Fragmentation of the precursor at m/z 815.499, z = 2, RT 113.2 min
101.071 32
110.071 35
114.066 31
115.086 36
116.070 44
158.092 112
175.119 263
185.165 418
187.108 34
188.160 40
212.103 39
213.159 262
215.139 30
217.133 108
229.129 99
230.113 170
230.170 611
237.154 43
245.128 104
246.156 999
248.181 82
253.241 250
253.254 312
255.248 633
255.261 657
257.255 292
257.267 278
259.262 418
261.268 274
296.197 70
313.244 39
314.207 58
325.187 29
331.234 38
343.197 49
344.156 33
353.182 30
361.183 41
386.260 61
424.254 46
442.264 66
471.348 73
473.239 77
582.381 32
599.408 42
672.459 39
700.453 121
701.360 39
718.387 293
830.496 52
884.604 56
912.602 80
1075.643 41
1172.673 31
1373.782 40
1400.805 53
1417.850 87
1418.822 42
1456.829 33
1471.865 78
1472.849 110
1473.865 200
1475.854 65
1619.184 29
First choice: VITQLK[+229.1629]PFLDAR [almost certain]
Elemental formula: C73[13C]4H129N18[15N]O19 | Explained intensity: 44% | Bonds covered: 8 of 11 | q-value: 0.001 | Measured neutral mass: 1628.983 Da | Residues the ladder does not order: V1-I2, P7-L9
Assigned peaks: {"246.156": "y_2", "230.170": "intact tag", "185.165": "a_2", "718.387": "y_6", "175.119": "y_1", "213.159": "b_2", "700.453": "int(TQLK[+229.1629])", "158.092": "y_1-NH3", "229.129": "y_2-NH3", "912.602": "b_6", "473.239": "int(PFLD)", "296.197": "b_3-H2O", "442.264": "b_4", "314.207": "b_3", "1400.805": "y_10-NH3", "343.197": "int(ITQ)", "424.254": "b_4-H2O", "599.408": "int(QLK[+229.1629])", "361.183": "y_3", "1075.643": "y_7", "701.360": "y_6-NH3", "344.156": "y_3-NH3", "101.071": "Q immonium", "325.187": "int(ITQ-H2O)"}

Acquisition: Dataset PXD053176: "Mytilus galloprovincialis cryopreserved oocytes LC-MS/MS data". Species: Mytilus galloprovincialis. Sample conditions: material: oocytes; multiplexed conditions: seawater control, DMSO 1.5 M, ethylene glycol 1.5 M, each cryoprotectant with flash freezing or monitored slow freezing; fraction: 7. enzyme=trypsin. Mass spectrometer: LTQ Orbitrap Elite.